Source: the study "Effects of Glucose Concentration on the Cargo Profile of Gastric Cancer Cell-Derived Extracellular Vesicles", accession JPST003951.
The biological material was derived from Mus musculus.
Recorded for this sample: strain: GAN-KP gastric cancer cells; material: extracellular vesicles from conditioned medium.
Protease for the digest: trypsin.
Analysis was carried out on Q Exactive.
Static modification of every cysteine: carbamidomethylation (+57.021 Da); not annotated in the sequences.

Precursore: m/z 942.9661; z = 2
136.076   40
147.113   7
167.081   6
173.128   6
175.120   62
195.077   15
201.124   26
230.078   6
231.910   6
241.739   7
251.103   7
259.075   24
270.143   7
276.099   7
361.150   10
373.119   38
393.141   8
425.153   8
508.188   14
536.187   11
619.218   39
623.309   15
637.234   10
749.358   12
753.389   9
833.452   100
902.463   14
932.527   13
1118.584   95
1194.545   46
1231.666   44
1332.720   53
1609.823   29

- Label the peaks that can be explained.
  - y1 +R, 175.12
- y5, 623.31
- y7 +PI, 833.45
- y8 +V, 932.53
- y10 +GE, 1118.58
- y11 +I, 1231.67
- y12 +T, 1332.72
- y14 +NY, 1609.82
- b2 +QM(+15.99), 276.10
- b2-NH3, 259.08
- b3-NH3, 373.12
- b4-NH3, 536.19
- b5-NH3, 637.23
- internal IS-CO, 173.13
- internal IS, 201.12
- imm Y, 136.08

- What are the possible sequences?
  QM(+15.99)NYTIGEVPISFVDR 0.99

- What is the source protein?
  Dolichol-phosphate mannosyltransferase subunit 1 (Dpm1, O70152), residues 219 to 234.